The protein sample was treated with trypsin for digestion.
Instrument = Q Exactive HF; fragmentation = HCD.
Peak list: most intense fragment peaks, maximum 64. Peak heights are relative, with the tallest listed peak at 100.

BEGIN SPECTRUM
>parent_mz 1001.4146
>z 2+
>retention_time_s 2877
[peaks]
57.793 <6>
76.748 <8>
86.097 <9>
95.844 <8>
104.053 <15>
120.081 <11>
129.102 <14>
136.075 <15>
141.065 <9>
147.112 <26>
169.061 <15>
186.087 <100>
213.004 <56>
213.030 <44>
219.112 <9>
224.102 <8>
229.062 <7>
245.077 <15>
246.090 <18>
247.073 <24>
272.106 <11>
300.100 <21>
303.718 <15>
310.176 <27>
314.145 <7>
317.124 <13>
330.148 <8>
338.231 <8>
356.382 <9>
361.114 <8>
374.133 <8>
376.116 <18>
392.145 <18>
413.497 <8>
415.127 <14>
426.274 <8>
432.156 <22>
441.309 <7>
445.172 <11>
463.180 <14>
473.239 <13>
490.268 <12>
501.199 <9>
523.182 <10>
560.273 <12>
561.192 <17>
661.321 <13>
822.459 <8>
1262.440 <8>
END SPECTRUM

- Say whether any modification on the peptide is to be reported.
  No, there is none to report.

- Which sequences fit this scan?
  ANMDEFAMGGSTETSYYK
Confidence in the match: 99%

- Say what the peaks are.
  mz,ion
104.053,M immonium
120.081,F immonium
129.102,y(1)-18
136.075,Y immonium
147.112,y(1)
169.061,b(2)-17
186.087,b(2)
219.112,FA internal
245.077,DE internal
246.090,NM internal
247.073,MD internal
300.100,b(3)-17
310.176,y(2)
317.124,b(3)
374.133,DEF-18 internal
376.116,MDE internal
392.145,DEF internal
415.127,b(4)-17
432.156,b(4)
463.180,DEFA internal
473.239,y(3)
523.182,MDEF internal
560.273,y(4)
561.192,b(5)
661.321,y(5)

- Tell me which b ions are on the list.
  b2, b3, b4 and b5.

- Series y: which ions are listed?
  y1, y2, y3, y4 and y5.

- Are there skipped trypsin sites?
  It has none.